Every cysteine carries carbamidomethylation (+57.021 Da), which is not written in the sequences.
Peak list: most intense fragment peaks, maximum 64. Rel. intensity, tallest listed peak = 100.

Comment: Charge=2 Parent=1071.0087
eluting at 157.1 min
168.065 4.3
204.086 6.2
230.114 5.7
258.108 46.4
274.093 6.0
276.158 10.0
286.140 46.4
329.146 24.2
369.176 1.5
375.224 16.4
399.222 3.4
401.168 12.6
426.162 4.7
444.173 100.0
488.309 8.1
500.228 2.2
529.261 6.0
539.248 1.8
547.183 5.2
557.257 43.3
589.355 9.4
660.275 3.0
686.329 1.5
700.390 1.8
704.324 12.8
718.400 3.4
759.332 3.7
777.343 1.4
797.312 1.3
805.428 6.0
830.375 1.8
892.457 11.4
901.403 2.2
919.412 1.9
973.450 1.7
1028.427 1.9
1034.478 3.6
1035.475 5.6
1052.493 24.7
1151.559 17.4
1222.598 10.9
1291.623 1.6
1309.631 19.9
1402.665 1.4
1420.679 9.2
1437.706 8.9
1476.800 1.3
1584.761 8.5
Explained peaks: [(230.114, "a2+"), (258.108, "b2+"), (276.158, "y2+"), (286.140, "int. VAD"), (329.146, "b3+"), (375.224, "y3+"), (399.222, "int. VADL"), (426.162, "b4-H2O+"), (444.173, "b4+"), (488.309, "y4+"), (529.261, "a5+"), (539.248, "b5-H2O+"), (557.257, "b5+"), (589.355, "y5+"), (700.390, "y6-H2O+"), (704.324, "b6+"), (718.400, "y6+"), (805.428, "y7+"), (892.457, "y8+"), (901.403, "b8-H2O+"), (919.412, "b8+"), (1034.478, "y9-H2O+"), (1035.475, "y9-NH3+"), (1052.493, "y9+"), (1151.559, "y10+"), (1222.598, "y11+"), (1291.623, "y12-H2O+"), (1309.631, "y12+"), (1420.679, "y13-NH3+"), (1437.706, "y13+"), (1584.761, "y14+")]
Best candidate: (carb)-DVADLFQSAVCSSETLVEK
ID confidence: 90%
Other candidates: none
Formula: C90H145N23O35S | Monoisotopic mass: 2139.9994 Da | Mass error: +1.6 ppm | Bond coverage: 16 of 18 | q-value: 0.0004

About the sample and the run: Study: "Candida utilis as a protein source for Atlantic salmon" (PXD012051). The origin of the sample is Salmo salar. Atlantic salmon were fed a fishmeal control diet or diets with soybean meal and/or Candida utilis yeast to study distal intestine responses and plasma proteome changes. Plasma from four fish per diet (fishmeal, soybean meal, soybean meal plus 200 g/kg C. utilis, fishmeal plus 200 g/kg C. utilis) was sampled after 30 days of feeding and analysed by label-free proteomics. Sample conditions: material: blood plasma. The peptides come from proteins digested with trypsin. Spectrometer: Q Exactive.